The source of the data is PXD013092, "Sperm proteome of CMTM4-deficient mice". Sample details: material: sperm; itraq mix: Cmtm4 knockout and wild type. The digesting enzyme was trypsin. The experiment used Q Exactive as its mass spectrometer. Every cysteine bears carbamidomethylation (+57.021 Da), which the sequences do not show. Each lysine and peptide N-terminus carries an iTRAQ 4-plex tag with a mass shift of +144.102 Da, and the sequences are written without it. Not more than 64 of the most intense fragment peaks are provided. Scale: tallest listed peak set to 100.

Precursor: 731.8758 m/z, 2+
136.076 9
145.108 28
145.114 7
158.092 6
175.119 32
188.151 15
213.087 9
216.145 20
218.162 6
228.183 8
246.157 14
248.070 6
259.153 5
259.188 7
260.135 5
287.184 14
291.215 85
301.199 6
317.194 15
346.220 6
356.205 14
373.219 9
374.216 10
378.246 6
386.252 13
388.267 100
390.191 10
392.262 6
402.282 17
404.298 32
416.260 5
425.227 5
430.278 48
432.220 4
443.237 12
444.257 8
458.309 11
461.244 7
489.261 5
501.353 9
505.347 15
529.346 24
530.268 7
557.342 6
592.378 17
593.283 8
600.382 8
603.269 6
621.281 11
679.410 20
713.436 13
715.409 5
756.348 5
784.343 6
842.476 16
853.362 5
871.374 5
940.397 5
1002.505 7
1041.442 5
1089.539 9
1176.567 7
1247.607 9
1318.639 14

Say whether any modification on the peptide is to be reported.
No, none.

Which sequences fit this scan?
* AASSCYSSTLK (0.99)

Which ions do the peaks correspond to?
- 291.215: y1
- 404.298: y2
- 145.108: intact tag
- 679.410: y5
- 216.145: b1
- 592.378: y4
- 842.476: y6
- 505.347: y3
- 188.151: a1
- 356.205: b3-H2O
- 287.184: b2
- 443.237: b4-H2O
- 621.281: b5
- 374.216: b3
- 1247.607: y10
- 1089.539: y8
- 136.076: Imm-Y
- 593.283: a5
- 259.188: a2
- 461.244: b4
- 1002.505: y7
- 1176.567: y9
- 603.269: b5-H2O
- 248.070: int(SC)
- 784.343: b6
- 346.220: a3
- 853.362: b7-H2O
- 756.348: a6
- 871.374: b7
- 1041.442: b9-H2O
- 940.397: b8-H2O

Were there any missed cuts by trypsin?
None were missed.

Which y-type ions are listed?
y1, y2, y3, y4, y5, y6, y7, y8, y9 and y10.

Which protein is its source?
Ly6/PLAUR domain-containing protein 4 (Lypd4, Q8BVP6), residues 166 to 176.